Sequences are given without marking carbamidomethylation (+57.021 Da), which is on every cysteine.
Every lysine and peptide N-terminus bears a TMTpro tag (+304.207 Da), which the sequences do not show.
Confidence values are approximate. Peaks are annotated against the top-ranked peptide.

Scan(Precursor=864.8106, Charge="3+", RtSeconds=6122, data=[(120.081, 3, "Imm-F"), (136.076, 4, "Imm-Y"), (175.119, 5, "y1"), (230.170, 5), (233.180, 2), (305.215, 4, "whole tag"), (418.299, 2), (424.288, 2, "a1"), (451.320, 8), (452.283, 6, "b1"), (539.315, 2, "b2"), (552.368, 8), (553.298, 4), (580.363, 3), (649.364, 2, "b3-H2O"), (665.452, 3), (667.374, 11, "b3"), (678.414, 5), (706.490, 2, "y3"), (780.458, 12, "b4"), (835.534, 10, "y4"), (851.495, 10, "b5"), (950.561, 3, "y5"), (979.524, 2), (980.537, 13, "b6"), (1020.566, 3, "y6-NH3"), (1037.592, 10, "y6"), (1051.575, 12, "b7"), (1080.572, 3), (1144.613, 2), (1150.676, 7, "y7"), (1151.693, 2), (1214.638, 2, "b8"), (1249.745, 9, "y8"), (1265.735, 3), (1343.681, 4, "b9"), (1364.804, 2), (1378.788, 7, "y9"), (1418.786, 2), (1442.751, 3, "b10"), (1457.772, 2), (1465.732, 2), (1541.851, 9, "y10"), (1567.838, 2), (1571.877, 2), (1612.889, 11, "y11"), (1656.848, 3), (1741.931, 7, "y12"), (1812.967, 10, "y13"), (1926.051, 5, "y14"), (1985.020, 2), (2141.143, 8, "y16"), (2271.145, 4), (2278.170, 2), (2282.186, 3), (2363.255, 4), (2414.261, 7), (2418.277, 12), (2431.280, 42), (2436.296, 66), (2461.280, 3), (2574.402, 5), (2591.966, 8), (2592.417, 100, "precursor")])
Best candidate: FSQLAEAYEVLSDEVKR
Confidence: confident
Lower-ranked matches: none
Elemental formula: C104[13C]14H188N24[15N]4O36; Theoretical neutral mass: 2591.4092 Da; Bonds covered: 15 of 16; Precursor neutral mass: 2591.410 Da; Residues the ladder does not order: V15-K16

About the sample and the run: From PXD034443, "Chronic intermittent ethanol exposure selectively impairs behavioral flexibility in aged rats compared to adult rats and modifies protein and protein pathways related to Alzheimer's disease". Source species: Rattus norvegicus. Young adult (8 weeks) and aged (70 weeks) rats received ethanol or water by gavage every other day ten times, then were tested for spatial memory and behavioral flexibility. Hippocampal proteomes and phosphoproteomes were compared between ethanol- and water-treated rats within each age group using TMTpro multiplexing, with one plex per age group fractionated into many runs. The peptides come from proteins digested with trypsin. Recorded on Q Exactive HF.